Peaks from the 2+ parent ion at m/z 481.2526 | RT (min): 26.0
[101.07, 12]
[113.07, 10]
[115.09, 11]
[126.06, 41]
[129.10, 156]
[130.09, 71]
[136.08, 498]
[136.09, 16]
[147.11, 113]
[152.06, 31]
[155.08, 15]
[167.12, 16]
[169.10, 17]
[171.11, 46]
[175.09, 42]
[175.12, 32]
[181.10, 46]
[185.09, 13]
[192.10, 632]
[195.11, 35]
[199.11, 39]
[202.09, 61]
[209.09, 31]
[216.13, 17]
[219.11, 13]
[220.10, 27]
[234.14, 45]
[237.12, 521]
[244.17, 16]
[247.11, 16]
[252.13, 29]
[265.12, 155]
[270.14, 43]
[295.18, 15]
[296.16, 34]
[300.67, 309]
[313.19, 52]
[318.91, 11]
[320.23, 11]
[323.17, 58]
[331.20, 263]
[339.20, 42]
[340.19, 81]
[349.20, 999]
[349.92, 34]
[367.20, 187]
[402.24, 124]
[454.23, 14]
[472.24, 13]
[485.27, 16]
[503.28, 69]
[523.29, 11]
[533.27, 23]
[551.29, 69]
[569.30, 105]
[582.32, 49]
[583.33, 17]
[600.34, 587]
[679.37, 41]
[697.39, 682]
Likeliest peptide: YTPPTAPSK (very high, 99%)
Mods: none
Elemental formula: C44H68N10O14
Precursor error: -1.0 ppm
Bond coverage: 7 of 8
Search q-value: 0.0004
Protein's organism: Drosophila melanogaster
Interpreted peaks: y1 (147.11); y2 (234.14); y3 (331.20); y4 (402.24); y5 (503.28); y6 (600.34); y6 2+ (300.67); y7 (697.39); y7 2+ (349.20); b2 (265.12); y1-H2O (129.10); y1-NH3 (130.09); y2-H2O (216.13); y3-H2O (313.19); y5-H2O (485.27); y6-H2O (582.32); y7-H2O (679.37); y7-H2O 2+ (340.19); b2-H2O (247.11); a2 (237.12); int. PP-CO (167.12); int. AP (169.10); int. TP-CO (171.11); int. TP-H2O (181.10); int. PS (185.09); int. PP (195.11); int. TP (199.11); int. PTA-H2O (252.13); int. PTA (270.14); int. TPP (296.16); int. PPTA (367.20); int. PTAPS (454.23); int. PPTAPS (551.29); immonium Y (136.08)

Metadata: The origin of the sample is Drosophila melanogaster. The proteins were cleaved with trypsin. Fragmentation by HCD; spectra measured on Q Exactive.